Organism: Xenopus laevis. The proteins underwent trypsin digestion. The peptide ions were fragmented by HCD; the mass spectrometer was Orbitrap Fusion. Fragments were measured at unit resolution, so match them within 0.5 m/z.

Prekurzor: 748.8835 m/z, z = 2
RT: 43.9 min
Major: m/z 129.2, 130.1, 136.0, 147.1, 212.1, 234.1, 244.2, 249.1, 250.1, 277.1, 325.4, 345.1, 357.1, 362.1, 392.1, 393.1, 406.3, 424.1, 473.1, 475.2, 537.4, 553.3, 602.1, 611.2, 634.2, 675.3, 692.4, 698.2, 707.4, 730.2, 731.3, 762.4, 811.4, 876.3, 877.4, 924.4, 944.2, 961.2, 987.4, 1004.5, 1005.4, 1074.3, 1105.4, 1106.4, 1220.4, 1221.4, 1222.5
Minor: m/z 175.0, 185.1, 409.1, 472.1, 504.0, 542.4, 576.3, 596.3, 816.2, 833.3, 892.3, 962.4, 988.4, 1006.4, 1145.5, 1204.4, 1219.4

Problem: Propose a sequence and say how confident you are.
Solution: YLDTQNSSLLQSK (0.99)

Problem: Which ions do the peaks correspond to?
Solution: 147.1 y1; 234.1 y2; 249.1 a2; 277.1 b2; 345.1 y3-NH3; 362.1 y3; 392.1 b3; 475.2 y4; 553.3 y10 2+; 675.3 y6; 762.4 y7; 876.3 y8; 877.4 y8 isotope; 892.3 b8-NH3; 987.4 y9-NH3; 988.4 y9-NH3 isotope; 1004.5 y9; 1105.4 y10; 1106.4 y10 isotope; 1220.4 y11

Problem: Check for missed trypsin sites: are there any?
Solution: Zero missed sites.